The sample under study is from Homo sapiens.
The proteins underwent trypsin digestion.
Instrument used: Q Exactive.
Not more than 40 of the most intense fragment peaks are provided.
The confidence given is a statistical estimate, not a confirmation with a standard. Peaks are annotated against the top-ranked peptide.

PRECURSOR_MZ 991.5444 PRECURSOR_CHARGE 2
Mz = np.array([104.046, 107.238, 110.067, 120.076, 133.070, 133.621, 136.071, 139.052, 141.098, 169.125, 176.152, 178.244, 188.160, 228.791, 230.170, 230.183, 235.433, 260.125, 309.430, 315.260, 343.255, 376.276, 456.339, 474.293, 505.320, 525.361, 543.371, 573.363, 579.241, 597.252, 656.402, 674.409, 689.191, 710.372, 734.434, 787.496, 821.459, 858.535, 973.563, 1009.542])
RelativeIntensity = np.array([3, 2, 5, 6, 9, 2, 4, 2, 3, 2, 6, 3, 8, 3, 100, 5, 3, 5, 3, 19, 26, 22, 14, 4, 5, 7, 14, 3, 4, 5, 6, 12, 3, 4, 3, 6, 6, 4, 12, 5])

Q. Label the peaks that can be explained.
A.
230.170: intact tag
315.260: a1
343.255: b1
376.276: y1
456.339: b2
505.320: y2
525.361: b3-18
543.371: b3
656.402: b4-18
674.409: b4
787.496: b5
821.459: y5
858.535: b6
973.563: b7
1009.542: y7

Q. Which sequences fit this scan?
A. (tmt)-ILSMLADSTSTQEK(tmt) (secure)

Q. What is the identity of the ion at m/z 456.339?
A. The signal at m/z 456.339 is annotated b2: the first 2 residues (IL), charge 1+.

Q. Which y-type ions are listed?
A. y1, y2, y5 and y7.

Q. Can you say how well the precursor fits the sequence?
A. By calculation the m/z is 991.5476, which means an error of -3.3 ppm.

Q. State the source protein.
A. Zinc finger protein 318 (ZNF318, Q5VUA4), residues 510 to 523.